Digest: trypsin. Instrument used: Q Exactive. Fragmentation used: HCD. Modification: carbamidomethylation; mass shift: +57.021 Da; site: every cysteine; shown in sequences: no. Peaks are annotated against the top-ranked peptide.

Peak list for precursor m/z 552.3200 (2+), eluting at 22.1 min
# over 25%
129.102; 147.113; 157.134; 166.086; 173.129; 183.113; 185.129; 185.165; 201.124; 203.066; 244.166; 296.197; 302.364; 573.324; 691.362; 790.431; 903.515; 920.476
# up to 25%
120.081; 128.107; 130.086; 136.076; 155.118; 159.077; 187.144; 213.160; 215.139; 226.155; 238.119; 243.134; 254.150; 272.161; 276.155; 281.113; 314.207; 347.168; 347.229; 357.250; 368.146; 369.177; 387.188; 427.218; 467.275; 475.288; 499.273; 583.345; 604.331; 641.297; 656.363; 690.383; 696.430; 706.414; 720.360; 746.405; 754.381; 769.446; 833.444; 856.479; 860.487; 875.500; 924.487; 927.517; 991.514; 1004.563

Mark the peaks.
y1 +K = 147.113; y3 +SL = 347.229; y4 +Q = 475.288; y5 +E = 604.331; y6 +S = 691.362; y7 +V = 790.431; y8 +I = 903.515; y9 +T = 1004.563; b2 +VT = 201.124; b3 +I = 314.207; y1-18 = 129.102; y1-17 = 130.086; b2-18 = 183.113; b3-18 = 296.197; a2 = 173.129

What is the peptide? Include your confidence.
{"VTIVSEQSLK": "very high"}
Likely interfering peptide: IASLM(ox)PSIEK (2+), giving b2 = 185.129; b3 = 272.161; y2 = 276.155; y5 = 573.324; y6 = 720.360; y7 = 833.444; y8 = 920.476; y9 = 991.514